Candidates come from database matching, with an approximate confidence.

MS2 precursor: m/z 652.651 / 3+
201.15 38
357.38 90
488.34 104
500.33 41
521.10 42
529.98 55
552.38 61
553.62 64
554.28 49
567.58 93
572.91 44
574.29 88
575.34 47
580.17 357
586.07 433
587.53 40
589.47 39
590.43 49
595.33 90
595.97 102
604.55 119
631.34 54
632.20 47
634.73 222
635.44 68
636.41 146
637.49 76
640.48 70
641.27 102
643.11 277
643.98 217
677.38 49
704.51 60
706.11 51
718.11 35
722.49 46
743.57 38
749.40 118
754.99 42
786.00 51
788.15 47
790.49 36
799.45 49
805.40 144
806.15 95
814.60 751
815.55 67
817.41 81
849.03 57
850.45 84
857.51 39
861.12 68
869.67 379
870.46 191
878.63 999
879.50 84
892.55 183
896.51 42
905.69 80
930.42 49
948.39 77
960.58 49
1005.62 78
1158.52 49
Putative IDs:
* SLQGC[+57.0215]STDKETIDNFLK (confidence 0.99)
Modifications: carbamidomethylation on C5 | Bonds covered: 7 of 16
Identified fragments: 878.63 [y15++] | 814.60 [y14++] | 586.07 [y15+++] | 869.67 [y15-H2O++] | 580.17 [y15-H2O+++] | 636.41 [y5] | 805.40 [y14-H2O++] | 604.55 [b11++] | 749.40 [y6] | 595.33 [b11-H2O++] | 850.45 [y7] | 905.69 [b16++] | 637.49 [y5 iso1] | 786.00 [y13++] | 201.15 [b2]

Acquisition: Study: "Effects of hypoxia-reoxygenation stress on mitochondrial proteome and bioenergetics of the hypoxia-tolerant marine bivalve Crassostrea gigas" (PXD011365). Material from Magallana gigas was analysed. Sample details: material: gill mitochondria; extract: phosphoprotein-enriched mitochondrial proteins. enzyme=trypsin. Fragment tolerance: 0.5 m/z.